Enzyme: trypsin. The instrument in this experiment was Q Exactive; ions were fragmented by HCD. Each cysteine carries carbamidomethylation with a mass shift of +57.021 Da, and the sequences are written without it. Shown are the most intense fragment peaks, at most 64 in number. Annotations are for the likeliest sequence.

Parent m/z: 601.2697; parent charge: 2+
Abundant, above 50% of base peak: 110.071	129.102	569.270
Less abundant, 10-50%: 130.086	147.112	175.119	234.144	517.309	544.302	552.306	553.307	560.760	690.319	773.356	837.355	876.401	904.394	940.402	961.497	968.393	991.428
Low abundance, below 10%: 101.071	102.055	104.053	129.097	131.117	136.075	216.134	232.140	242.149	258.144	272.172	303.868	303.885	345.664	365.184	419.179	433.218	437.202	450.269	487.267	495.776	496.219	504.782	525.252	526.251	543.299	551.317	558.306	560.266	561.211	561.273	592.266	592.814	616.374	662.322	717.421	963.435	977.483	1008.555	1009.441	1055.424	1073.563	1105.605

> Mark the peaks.
y1+	147.112
y2+	234.144
y3+	365.184
b3+	433.218
b4+	561.273
b5+	690.319
b5++	345.664
b6+	837.355
b6++	419.179
b7+	968.393
b8+	1055.424
y1-H2O+	129.102
y1-NH3+	130.086
y2-H2O+	216.134
b6-CH4SO+	773.356
b7-CH4SO+	904.394
b8-CH4SO+	991.428
a5+	662.322
a7+	940.402
precursor-CH4SO++	569.270
precursor-H2O++	592.266
imm. Q	101.071
imm. E	102.055
imm. M	104.053

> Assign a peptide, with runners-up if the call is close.
1. RFEQEM[+15.9949]MSK	0.99

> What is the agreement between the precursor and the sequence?
The theoretical value, m/z 601.2706, yields a relative error of -1.6 ppm.

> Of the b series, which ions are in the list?
b3, b4, b5, b6, b7 and b8.

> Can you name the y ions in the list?
y1, y2 and y3.